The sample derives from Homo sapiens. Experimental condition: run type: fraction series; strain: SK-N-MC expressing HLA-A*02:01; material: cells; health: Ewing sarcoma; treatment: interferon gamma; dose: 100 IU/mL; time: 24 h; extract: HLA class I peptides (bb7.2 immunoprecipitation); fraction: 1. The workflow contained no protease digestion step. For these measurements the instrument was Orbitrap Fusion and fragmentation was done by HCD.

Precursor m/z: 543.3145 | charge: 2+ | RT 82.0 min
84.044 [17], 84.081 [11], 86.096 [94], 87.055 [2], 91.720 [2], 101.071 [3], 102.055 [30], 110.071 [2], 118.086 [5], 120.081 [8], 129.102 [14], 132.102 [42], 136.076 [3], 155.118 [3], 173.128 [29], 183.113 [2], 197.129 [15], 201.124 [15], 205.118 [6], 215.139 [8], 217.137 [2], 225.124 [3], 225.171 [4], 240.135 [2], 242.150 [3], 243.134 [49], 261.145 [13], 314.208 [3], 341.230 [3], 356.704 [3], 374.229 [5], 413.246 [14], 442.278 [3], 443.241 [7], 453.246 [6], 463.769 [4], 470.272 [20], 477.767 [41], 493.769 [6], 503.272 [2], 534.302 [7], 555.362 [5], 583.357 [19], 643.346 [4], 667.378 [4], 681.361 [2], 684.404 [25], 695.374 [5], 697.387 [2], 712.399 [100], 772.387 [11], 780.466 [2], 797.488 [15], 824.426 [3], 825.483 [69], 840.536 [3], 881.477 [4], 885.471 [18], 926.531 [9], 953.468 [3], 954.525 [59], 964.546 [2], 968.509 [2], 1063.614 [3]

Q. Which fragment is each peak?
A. y1 132.102, y2 261.145, y3 374.229, y4 503.272, b3 341.230, b4 470.272, b5 583.357, b6 712.399, b6++ 356.704, b7 825.483, b7++ 413.246, b8 954.525, b8++ 477.767, y2-H2O 243.134, b4-NH3 453.246, b6-NH3 695.374, a4 442.278, a5 555.362, a6 684.404, a7 797.488, a8 926.531, imm. E-H2O 84.044, imm. L/I 86.096, imm. E 102.055

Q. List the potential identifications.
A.
1. RLAELELEL: 99%
Probable second peptide in the scan: SLIEKYFSV (2+), giving y1 118.086, b2 201.124, y2 205.118, b3 314.208, y5 643.346, y6 772.387, b7 881.477, y7 885.471, b8 968.509